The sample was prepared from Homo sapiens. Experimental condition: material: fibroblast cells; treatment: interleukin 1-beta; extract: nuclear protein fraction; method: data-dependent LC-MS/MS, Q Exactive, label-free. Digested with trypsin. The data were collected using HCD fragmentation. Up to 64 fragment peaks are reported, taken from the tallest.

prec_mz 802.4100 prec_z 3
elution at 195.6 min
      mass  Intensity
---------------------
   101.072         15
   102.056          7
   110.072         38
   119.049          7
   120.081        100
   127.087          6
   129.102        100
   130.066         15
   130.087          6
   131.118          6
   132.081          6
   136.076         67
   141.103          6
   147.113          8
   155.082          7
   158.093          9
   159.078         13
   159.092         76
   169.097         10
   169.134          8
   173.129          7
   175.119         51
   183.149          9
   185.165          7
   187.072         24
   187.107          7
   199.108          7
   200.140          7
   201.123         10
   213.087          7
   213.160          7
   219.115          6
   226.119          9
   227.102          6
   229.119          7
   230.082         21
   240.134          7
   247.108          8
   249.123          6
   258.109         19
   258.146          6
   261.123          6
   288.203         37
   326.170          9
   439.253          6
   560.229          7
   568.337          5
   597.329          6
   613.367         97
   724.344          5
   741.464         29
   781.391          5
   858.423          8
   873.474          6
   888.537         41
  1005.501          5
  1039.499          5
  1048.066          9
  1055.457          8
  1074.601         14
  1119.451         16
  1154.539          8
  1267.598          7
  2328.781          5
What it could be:
- YM(ox)FFNREDVLWFKPVELR - probable
Monoisotopic mass: 2404.2038 Da; Precursor error: +1.8 ppm; Intensity explained: 57%; Bonds covered: 8 of 17; From protein: Pre-rRNA-processing protein TSR1 homolog (TSR1, Q2NL82); Protein positions: 715-732; Measured neutral mass: 2404.208 Da
Interpreted peaks:
  175.119 y1
  288.203 y2
  613.367 y5
  741.464 y6
  888.537 y7
  1074.601 y8
  1048.066 y16²⁺
  1119.451 b8
  560.229 b8²⁺
  158.093 y1-NH3
  247.108 b2-CH4SO
  1055.457 b8-CH4SO
  185.165 internal-VL-CO
  201.123 internal-VE-CO
  213.160 internal-VL
  229.119 internal-VE
  326.170 internal-PVE
  439.253 internal-PVEL
  102.056 imm. E
  120.081 imm. F
  136.076 imm. Y
  159.092 imm. W